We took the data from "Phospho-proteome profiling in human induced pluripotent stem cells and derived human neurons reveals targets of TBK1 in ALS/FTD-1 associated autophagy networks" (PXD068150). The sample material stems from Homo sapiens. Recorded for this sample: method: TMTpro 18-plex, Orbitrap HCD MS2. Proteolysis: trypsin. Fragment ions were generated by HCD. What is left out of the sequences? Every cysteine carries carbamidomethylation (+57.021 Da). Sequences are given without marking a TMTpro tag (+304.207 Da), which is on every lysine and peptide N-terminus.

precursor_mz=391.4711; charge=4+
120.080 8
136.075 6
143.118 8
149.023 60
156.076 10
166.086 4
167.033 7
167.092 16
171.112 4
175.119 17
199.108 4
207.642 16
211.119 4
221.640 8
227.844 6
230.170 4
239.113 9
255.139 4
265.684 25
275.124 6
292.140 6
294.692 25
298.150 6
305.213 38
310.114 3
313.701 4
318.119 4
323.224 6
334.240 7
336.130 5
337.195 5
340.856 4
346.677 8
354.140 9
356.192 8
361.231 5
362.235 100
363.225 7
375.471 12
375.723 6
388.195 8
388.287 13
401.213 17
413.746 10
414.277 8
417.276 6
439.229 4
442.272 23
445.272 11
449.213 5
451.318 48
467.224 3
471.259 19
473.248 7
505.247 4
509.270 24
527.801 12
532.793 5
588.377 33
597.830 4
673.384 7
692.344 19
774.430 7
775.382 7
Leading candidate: GM(+15.99)LDTHHK - 99%
Mods: oxidation on M2; Error: +1.3 ppm; Intensity explained: 50%; Cleavages seen: 7 of 7; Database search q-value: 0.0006; Source protein: Eukaryotic translation initiation factor 5 (EIF5, P55010); Location: 129-136; Organism: Homo sapiens; Observed mass: 1561.855 Da
Matched peaks:
294.692 → y2^2+
305.213 → intact tag
334.240 → a1
336.130 → internal-DTH-H2O
354.140 → internal-DTH
362.235 → b1
363.225 → y3^2+
375.471 → parent-CH4SO^4+
375.723 → parent-CH4SO^4+ isotope
401.213 → y7^3+
413.746 → y4^2+
445.272 → b2-CH4SO
451.318 → y1
467.224 → internal-LDTH
471.259 → y5^2+
509.270 → b2
527.801 → y6^2+
588.377 → y2
673.384 → b4-CH4SO
774.430 → b5-CH4SO